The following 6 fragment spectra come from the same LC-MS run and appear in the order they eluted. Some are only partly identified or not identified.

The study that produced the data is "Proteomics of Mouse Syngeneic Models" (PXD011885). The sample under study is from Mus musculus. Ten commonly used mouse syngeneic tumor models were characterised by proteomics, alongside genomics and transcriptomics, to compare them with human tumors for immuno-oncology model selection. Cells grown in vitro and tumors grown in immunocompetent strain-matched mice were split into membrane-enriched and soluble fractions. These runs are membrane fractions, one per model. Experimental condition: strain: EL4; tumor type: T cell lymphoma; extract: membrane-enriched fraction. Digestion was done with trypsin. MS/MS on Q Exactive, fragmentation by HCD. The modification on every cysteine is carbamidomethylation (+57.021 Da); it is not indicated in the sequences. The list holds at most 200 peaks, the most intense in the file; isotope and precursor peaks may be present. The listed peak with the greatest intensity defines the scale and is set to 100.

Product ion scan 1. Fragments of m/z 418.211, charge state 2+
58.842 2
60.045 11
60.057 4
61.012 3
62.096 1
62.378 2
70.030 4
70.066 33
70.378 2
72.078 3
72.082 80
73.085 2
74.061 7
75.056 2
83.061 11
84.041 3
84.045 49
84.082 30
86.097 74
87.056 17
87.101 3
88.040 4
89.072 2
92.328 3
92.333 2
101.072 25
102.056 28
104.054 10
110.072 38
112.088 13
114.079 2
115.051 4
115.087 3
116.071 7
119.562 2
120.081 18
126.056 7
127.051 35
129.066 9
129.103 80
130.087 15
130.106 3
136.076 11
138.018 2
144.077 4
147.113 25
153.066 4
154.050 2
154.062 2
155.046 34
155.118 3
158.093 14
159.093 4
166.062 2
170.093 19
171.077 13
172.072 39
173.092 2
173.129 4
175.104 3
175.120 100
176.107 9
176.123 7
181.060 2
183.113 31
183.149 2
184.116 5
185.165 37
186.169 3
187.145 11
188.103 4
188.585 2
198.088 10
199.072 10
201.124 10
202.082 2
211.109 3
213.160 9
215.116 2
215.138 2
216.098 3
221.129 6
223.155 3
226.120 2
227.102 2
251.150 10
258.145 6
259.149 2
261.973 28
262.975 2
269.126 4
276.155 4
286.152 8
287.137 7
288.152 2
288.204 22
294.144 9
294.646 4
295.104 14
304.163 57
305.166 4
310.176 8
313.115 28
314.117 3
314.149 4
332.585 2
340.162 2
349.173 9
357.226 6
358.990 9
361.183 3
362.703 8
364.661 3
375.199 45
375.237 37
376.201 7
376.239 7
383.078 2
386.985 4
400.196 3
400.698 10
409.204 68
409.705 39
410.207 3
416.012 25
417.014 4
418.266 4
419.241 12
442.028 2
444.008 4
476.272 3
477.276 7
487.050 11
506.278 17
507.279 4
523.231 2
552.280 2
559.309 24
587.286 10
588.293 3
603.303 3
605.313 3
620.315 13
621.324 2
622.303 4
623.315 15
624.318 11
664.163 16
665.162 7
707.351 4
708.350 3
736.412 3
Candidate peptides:
* QSNMSLR [firm]
Chemical formula: C32H58N12O12S
Calculated monoisotopic mass: 834.4018 Da
Order taken from the database: none
Peaks accounted for:
175.120  y1
86.097  Imm-L/I
409.204  precursor-H2O++
84.045  Imm-Q-NH3
409.705  precursor-H2O++ isotope
375.237  y3
313.115  b3-NH3
101.072  a1
288.204  y2
87.056  Imm-N
506.278  y4
158.093  y1-NH3
112.088  Imm-R-NH3
620.315  y5
60.045  Imm-S
199.072  b2-NH3
198.088  b2-H2O
104.054  Imm-M
376.239  y3 isotope
176.123  y1 isotope
357.226  y3-H2O
188.103  a2
507.279  y4 isotope
707.351  y6
87.101  Imm-L/I isotope
708.350  y6 isotope
314.117  b3-NH3 isotope
410.207  precursor-H2O++ 2nd isotope
216.098  b2
621.324  y5 isotope

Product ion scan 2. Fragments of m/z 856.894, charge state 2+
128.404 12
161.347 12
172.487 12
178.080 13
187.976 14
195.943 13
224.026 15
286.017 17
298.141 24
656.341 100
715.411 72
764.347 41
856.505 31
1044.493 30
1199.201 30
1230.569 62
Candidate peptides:
* GGAPAEGEGTETPPEASR [tentative]
Peaks accounted for:
656.341  y6
1230.569  y12
764.347  y15++
1044.493  y10
298.141  int PAE

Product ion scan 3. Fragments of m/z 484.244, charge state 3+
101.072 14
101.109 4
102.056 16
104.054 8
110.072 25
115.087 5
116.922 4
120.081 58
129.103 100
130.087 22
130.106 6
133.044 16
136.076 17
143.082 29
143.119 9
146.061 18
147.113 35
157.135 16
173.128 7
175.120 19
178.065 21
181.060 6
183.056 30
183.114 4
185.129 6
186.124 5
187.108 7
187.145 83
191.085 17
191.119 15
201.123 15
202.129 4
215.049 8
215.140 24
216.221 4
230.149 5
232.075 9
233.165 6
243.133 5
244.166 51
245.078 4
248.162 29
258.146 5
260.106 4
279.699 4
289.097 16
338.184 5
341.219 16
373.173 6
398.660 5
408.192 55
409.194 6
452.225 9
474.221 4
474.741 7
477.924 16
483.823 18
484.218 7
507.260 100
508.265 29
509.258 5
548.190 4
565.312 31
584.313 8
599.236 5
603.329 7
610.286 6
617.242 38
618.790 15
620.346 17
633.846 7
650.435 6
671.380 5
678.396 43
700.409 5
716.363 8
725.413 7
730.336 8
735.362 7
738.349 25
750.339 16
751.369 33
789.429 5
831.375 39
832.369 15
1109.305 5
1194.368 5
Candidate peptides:
* TLKEDEDIVCTK [firm]
Chemical formula: C60H103N15O24S
Calculated monoisotopic mass: 1449.7021 Da
Order taken from the database: T1-L2, K3-D7
Peaks accounted for:
507.260  y4
129.103  y1-H2O
187.145  a2
408.192  y3
831.375  b7
147.113  y1
248.162  y2
508.265  y4 isotope
215.140  b2
130.087  y1-NH3
620.346  y5
133.044  Imm-C(cam)
102.056  Imm-E
618.790  y10++
409.194  y3 isotope
373.173  int KED
130.106  y1-H2O isotope
610.286  y10-NH3++
230.149  y2-H2O
101.109  Imm-K

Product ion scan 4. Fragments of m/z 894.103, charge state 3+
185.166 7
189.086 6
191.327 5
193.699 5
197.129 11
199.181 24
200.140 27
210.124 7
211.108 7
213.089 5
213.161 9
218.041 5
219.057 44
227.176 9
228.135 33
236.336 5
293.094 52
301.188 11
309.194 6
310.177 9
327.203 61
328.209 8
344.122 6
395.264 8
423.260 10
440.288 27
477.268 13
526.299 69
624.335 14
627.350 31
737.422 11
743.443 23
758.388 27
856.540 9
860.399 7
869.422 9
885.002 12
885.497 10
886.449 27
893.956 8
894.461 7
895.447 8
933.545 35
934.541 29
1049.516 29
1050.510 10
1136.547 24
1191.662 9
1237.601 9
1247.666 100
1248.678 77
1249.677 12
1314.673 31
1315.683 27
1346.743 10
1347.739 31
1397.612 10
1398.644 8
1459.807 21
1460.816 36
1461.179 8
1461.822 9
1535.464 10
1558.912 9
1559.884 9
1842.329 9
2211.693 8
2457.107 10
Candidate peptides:
* VLNMTVDVQSPVCTSYQMTPQGPK [good]
Chemical formula: C114H186N30O38S3
Calculated monoisotopic mass: 2679.2706 Da
Order taken from the database: V1-L2, M4-V12, P20-Q21, G22-K24
Peaks accounted for:
526.299  y5
327.203  b3
627.350  y6
1049.516  y9
758.388  y7
886.449  y8
1136.547  y10
301.188  y3
1397.612  y12
869.422  y8-NH3
1237.601  y11
310.177  b3-NH3
213.161  b2
328.209  b3 isotope
185.166  a2
309.194  b3-H2O
Apparently also in the isolation window: QVVLVGQEPVLFSGSVK (2+, m/z 893.51): b2 228.135, b4 440.288, y5 477.268, y6 624.335, y7 737.422, y9 933.545, y12 1247.666, y13 1346.743

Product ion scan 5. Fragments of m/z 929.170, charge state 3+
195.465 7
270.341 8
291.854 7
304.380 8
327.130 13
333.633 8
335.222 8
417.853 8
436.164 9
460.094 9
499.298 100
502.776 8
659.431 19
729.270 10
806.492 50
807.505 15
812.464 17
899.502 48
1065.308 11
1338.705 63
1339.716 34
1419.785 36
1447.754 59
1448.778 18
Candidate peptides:
* RLYILFPLDCGVPDNLSVVDPNIR [good]
Chemical formula: C126H201N33O36S
Calculated monoisotopic mass: 2784.4633 Da
Order taken from the database: R1-L5, P7-V12, P13-L16, V18-D20, P21-R24
Peaks accounted for:
499.298  y4
1338.705  y12
1447.754  b12
806.492  b6
899.502  y8
1419.785  y13-H2O
1339.716  y12 isotope
659.431  b5
812.464  y7
327.130  int PDN

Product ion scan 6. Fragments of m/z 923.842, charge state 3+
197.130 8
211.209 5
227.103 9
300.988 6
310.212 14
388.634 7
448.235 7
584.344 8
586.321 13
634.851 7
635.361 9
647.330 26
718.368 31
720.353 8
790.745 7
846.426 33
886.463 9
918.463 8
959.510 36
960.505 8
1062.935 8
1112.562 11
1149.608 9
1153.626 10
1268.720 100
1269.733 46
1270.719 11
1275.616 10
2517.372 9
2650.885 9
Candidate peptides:
* IAASLQSQSPEYLLPVLIQAAQLCR [good]
Chemical formula: C123H205N33O37S
Calculated monoisotopic mass: 2768.4895 Da
Order taken from the database: I1-Q6, S7-S9, P10-E11, P15-L17, A21-Q22, L23-R25
Peaks accounted for:
1268.720  y11
1269.733  y11 isotope
959.510  y8
846.426  y7
718.368  y6
647.330  y5
310.212  int LPV
1112.562  b11
1275.616  b12
886.463  b9
227.103  int PE
197.130  int PV
584.344  b6
960.505  y8 isotope
448.235  y3